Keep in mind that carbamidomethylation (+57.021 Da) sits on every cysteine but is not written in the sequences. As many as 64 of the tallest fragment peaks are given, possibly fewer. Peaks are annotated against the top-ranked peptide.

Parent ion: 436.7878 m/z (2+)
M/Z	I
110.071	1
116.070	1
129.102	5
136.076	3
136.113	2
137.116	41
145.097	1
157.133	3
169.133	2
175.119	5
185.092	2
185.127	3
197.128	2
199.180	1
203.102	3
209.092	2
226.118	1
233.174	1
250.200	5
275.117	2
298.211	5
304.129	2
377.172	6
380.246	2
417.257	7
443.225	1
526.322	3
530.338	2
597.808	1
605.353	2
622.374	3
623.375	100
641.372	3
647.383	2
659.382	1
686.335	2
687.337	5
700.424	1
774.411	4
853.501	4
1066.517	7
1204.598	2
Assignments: 185.127 y1 +R[Label:13C(6)15N(4)], 298.211 y2 +L, 526.322 y4 +VE, 623.375 y5 +P, 380.246 y6(2+) +K[Label:13C(6)15N(2)], 250.200 b2 +LK[Label:13C(6)15N(2)], 233.174 b2-NH3, 169.133 int(PV-CO), 197.128 int(PV)
Peptide candidates:
- LK[Label:13C(6)15N(2)]PVELR[Label:13C(6)15N(4)]: secure
PTMs: a heavy SILAC label on K2 and a heavy SILAC label on R7
Chemical formula: C27[13C]12H71N5[15N]6O10
Mass error: +0.0 ppm
Neutral mass: 871.561 Da
Stretches of unproven order: V4-E5

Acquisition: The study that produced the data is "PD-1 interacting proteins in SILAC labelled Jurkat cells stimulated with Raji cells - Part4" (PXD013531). The material is from Homo sapiens. The study identifies proteins that interact with PD-1 in Jurkat T cells expressing Twin-Strep-tagged PD-1 after contact with SILAC heavy-labelled Raji B cells, expressing or lacking PD-L1, that present the superantigen SEE. Cells were analysed before stimulation and after 2 min of stimulation, in three independent replicates. The sample: strain: Jurkat T cells with heavy-labelled Raji B cells; material: PD-1-OST affinity-purified complexes from cell lysate; extract: Strep-Tactin affinity purification. Proteolytic enzyme: trypsin. Measured on Orbitrap Fusion Lumos. Fragment peaks have been charge-reduced to 1+ wherever their charge could be determined.